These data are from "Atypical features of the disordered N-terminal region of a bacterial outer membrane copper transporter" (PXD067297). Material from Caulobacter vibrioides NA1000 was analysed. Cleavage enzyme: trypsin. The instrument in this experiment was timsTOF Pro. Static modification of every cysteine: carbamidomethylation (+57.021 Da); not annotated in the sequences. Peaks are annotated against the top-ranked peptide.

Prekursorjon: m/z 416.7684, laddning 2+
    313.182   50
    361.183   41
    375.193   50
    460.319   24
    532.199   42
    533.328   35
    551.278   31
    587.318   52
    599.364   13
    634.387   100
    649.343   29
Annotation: none made
Possible identities: none found
Observed mass: 831.522 Da